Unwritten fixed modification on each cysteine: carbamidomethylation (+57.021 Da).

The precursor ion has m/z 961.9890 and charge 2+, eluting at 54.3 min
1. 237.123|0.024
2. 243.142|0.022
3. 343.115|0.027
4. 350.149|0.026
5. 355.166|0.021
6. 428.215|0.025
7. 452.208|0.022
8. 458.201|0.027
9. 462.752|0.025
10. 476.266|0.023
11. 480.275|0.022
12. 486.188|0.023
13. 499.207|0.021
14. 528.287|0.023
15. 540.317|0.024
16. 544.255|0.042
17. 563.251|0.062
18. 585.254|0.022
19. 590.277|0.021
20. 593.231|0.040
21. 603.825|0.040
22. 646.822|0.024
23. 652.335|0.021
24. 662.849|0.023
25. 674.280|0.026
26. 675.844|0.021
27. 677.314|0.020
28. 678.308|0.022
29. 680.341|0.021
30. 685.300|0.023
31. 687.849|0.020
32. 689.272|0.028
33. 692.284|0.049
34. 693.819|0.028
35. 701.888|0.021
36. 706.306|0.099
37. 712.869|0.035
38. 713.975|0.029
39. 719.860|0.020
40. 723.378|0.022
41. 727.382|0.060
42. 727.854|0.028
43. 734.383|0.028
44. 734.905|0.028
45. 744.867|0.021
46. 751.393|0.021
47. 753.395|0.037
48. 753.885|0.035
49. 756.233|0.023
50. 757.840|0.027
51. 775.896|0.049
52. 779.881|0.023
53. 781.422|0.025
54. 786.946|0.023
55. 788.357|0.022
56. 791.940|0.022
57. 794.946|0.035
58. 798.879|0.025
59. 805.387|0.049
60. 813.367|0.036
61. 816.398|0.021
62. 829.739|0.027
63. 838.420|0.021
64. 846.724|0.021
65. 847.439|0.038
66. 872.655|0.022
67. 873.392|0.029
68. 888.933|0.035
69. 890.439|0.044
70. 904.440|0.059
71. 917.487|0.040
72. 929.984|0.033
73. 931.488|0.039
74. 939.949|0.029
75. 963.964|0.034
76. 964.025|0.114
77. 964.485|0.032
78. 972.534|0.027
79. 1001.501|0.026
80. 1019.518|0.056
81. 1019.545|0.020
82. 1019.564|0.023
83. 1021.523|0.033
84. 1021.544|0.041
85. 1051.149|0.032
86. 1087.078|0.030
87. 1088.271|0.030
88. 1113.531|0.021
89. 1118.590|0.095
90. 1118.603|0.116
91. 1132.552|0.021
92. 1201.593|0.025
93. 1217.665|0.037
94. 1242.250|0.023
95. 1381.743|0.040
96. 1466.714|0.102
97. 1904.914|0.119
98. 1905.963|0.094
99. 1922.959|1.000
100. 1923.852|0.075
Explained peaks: no ion series assigned
Suggested sequence: not identified

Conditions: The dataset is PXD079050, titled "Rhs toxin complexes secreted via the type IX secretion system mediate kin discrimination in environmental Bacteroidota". The sample derives from Chryseobacterium nematophagum. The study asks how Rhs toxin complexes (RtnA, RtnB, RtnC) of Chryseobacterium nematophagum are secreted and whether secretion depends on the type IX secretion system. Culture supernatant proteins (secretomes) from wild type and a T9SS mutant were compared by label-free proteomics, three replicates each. Sample details: material: culture supernatant (secreted proteins); time: overnight culture; extract: TCA precipitation. Digestion of the proteins employed trypsin. MS instrument: timsTOF HT.